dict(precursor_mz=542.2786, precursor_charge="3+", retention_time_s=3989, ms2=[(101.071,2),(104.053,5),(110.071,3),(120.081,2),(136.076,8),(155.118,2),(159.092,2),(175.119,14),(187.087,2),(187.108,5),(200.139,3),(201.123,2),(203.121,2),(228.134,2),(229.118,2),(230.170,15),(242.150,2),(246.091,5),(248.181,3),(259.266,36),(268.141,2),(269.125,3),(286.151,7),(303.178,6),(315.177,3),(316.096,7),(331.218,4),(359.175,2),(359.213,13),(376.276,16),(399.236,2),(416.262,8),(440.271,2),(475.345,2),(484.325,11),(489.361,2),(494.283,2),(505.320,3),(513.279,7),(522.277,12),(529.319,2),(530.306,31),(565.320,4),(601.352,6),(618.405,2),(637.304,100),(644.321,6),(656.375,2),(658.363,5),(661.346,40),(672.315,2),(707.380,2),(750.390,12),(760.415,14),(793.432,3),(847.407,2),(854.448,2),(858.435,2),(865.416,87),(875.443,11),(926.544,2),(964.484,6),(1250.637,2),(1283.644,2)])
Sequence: (tmt)-EYDIDVMNLQR
Probability correct: 99%
PTMs: a TMT 6/10/11-plex tag on the N-terminus
Monoisotopic mass: 1623.8129 Da
Precursor error: +0.6 ppm
Share of listed intensity explained: 75%
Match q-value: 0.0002
Order taken from the database: none
What each peak is: 175.12 y1+ +R, 303.18 y2+ +Q, 416.26 y3+ +L, 530.31 y4+ +N, 661.35 y5+ +M, 760.42 y6+ +V, 875.44 y7+ +D, 359.21 b1+ +(tmt)-E, 522.28 b2+ +Y, 637.30 b3+ +D, 750.39 b4+ +I, 865.42 b5+ +D, 964.48 b6+ +V, 286.15 y2-NH3+, 399.24 y3-NH3+, 513.28 y4-NH3+, 644.32 y5-NH3+, 847.41 b5-H2O+, 331.22 a1+, 494.28 a2+, 200.14 NL-CO internal, 201.12 DI-CO internal, 228.13 NL internal, 229.12 DI internal, 242.15 LQ internal, 246.09 MN internal, 359.18 MNL internal, 101.07 Imm-Q, 104.05 Imm-M, 136.08 Imm-Y, 230.17 intact tag

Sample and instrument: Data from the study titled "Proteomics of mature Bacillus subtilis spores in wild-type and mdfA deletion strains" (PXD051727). The biological material was derived from Bacillus subtilis PY79. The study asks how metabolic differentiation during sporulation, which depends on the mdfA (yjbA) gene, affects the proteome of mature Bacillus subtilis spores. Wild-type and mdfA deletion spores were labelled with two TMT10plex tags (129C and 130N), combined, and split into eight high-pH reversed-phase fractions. Sample conditions: strain: PY79; material: mature spores; extract: high pH reversed-phase peptide fraction; fraction: 2. Protein cleavage by trypsin. The instrument in this experiment was Orbitrap Fusion.